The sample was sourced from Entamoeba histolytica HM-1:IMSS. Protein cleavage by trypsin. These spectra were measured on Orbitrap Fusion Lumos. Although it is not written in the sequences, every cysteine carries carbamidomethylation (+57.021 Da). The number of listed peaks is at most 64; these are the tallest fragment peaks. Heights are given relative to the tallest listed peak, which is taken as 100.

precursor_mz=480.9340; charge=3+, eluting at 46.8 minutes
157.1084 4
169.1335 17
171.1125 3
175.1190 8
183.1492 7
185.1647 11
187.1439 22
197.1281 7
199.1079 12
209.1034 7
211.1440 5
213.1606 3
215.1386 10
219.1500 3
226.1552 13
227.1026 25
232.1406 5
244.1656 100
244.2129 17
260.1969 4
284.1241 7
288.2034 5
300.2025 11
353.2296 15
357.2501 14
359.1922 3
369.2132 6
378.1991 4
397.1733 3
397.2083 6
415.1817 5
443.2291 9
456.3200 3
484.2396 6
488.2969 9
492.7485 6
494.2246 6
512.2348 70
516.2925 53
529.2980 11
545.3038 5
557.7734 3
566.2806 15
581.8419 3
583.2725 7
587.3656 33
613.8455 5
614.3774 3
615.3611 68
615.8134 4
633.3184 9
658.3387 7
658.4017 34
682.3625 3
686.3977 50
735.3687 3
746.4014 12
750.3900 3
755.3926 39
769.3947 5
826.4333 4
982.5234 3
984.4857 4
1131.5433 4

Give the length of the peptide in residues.
It has 13 residues.

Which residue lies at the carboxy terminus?
That is lysine (K).

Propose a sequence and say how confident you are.
RPVYVAPEGLDPK (99%)

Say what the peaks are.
{"169.1335": "int(PV-CO)", "171.1125": "int(VA)", "197.1281": "int(PV)", "199.1079": "int(PE-CO)", "226.1552": "y2-H2O", "227.1026": "int(PE)", "244.1656": "y2", "284.1241": "int(PEG)", "353.2296": "b3", "359.1922": "y3", "378.1991": "y7++", "397.2083": "int(VAPE)", "415.1817": "int(EGLD)", "488.2969": "a4", "512.2348": "int(PEGLD)", "516.2925": "b4", "529.2980": "y5", "587.3656": "a5", "615.3611": "b5", "658.3387": "y6", "658.4017": "a6", "686.3977": "b6", "755.3926": "y7", "826.4333": "y8"}

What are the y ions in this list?
y2, y3, y5, y6, y7 and y8.

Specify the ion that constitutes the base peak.
Ion: y2. m/z: 244.1656. Corresponds to the last 2 residues (PK), charge 1+.

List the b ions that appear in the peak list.
b3, b4, b5 and b6.

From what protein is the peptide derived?
Calponin homology domain protein, putative (EHI_199000, C4LWU6), residues 329 to 341.